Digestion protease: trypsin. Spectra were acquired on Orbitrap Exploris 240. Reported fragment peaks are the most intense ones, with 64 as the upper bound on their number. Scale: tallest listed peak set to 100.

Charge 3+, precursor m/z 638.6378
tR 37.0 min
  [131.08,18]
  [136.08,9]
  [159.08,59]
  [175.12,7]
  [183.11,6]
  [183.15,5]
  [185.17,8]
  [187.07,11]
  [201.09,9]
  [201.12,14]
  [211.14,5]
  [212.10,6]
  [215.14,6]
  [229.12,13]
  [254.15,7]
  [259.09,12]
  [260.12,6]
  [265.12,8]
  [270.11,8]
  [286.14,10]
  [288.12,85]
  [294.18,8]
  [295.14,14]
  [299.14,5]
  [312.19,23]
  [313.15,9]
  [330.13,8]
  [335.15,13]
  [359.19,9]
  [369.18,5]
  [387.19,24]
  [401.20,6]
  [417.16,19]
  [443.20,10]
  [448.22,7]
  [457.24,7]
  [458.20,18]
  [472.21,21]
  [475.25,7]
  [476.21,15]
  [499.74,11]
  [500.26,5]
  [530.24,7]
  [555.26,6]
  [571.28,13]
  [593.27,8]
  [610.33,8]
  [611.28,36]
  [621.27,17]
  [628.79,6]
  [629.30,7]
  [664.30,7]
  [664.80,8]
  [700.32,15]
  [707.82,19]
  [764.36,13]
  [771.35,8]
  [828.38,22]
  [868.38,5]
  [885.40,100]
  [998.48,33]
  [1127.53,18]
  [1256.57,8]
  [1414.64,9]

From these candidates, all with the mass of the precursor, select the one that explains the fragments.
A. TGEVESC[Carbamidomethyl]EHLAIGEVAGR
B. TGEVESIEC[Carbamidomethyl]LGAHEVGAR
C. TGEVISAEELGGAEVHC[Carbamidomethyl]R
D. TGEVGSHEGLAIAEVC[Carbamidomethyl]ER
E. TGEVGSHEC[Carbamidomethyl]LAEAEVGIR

C, i.e. TGEVISAEELGGAEVHC[Carbamidomethyl]R. b and y ions that find a matching peak: 5 for A, 5 for B, 22 for C, 5 for D and 5 for E.

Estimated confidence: high, 99%
Explained peaks: y_1 +R at 175.12 | y_2 +C[Carbamidomethyl] at 335.15 | y_3 +H at 472.21 | y_4 +V at 571.28 | y_4^2 at 286.14 | y_5 +E at 700.32 | y_6 +A at 771.35 | y_7 +G at 828.38 | y_8 +G at 885.40 | y_8^2 at 443.20 | y_9 +L at 998.48 | y_9^2 at 499.74 | y_10 +E at 1127.53 | y_11 +E at 1256.57 | y_11^2 at 628.79 | y_12^2 +A at 664.30 | y_13 +S at 1414.64 | y_13^2 at 707.82 | y_14^2 +I at 764.36 | b_2 +TG at 159.08 | b_3 +E at 288.12 | b_4 +V at 387.19 | y_10-H2O^2 at 555.26 | b_3-H2O at 270.11 | b_4-H2O at 369.18 | a_2 at 131.08 | a_3 at 260.12 | a_4 at 359.19 | int. IS-H2O at 183.11 | int. GE at 187.07 | int. AE at 201.09 | int. IS at 201.12 | int. EV at 229.12 | int. EE at 259.09 | int. AEE at 330.13 | int. ISAE at 401.20 | int. SAEE at 417.16 | y_12^2 M+1 at 664.80